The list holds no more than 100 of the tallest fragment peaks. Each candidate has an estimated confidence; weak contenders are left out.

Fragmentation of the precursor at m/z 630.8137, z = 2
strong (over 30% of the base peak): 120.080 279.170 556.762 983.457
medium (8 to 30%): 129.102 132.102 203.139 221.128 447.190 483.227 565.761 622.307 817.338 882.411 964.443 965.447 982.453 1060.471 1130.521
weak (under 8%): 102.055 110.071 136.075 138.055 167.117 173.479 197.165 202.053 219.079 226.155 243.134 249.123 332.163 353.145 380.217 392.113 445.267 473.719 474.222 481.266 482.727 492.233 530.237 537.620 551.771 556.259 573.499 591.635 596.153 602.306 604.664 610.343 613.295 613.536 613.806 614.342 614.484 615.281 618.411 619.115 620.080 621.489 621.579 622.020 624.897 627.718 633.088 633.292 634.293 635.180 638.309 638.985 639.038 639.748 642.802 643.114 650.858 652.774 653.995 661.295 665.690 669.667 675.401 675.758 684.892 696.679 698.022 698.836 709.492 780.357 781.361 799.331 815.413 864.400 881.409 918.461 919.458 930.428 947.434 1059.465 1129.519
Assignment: KIM[+15.9949]EDFTTFL
Probability: 99%
Mods: oxidation on M3; Molecular formula: C58H89N11O18S; Monoisotopic mass: 1259.6108 Da; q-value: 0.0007; Neutral mass: 1259.613 Da; Order not shown by the fragments: K1-D5
Marked peaks:
ion	m/z
imm. E	102.06
imm. F	120.08
y1	132.10
y2	279.17
y3	380.22
M[+15.9949]ED internal	392.11
y4	481.27
b8-H2O²⁺	482.73
b9-H2O²⁺	556.26
b5-H2O	615.28
b5	633.29
b6	780.36
b7	881.41
b8-CH4SO	918.46
b8-H2O	964.44
b8	982.45
b9	1129.52

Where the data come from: The sample was sourced from Homo sapiens. Sample details: run type: fraction series; strain: SK-N-MC expressing HLA-A*02:01; material: cells; health: Ewing sarcoma; treatment: interferon gamma; dose: 100 IU/mL; time: 24 h; extract: HLA class I peptides (bb7.2 immunoprecipitation); fraction: 5. Prep note: protease digestion skipped. For these measurements the instrument was Orbitrap Fusion and fragmentation was done by HCD.